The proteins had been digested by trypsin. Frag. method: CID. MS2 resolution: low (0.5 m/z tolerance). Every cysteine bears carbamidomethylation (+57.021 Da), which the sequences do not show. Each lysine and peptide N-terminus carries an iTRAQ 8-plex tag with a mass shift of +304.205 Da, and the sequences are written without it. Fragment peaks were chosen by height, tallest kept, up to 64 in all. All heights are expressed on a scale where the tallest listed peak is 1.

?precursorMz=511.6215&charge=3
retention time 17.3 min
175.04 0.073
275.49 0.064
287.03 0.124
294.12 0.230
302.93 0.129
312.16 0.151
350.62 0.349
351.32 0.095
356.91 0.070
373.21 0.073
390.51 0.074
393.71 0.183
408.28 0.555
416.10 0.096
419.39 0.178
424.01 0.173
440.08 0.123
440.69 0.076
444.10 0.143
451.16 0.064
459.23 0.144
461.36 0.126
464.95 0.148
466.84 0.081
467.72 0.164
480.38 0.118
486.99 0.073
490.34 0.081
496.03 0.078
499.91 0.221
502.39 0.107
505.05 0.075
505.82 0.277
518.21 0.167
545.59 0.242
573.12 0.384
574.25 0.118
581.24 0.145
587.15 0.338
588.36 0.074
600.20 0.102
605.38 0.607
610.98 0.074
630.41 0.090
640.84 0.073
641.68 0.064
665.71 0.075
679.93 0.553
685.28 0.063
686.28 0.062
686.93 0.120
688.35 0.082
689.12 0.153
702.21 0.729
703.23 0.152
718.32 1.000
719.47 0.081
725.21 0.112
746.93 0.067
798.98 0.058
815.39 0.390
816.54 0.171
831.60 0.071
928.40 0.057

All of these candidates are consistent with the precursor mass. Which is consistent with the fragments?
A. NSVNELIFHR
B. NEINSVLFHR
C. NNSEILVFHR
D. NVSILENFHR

D. For the b and y ions, the match counts are 12 for A, 6 for B, 5 for C and 17 for D.

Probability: 99%
Ions assigned: 175.04 [y1]; 312.16 [y2]; 459.23 [y3]; 573.12 [y4]; 702.21 [y5]; 815.39 [y6]; 408.28 [y6²⁺]; 928.40 [y7]; 464.95 [y7²⁺]; 419.39 [b1]; 518.21 [b2]; 605.38 [b3]; 718.32 [b4]; 831.60 [b5]; 416.10 [b5²⁺]; 679.93 [b9²⁺]; 294.12 [y2-H2O]; 685.28 [y5-NH3]; 490.34 [a2]; 505.82 [precursor-H2O³⁺]; 574.25 [y4 M+1]; 703.23 [y5 M+1]; 719.47 [b4 M+1]; 816.54 [y6 M+1]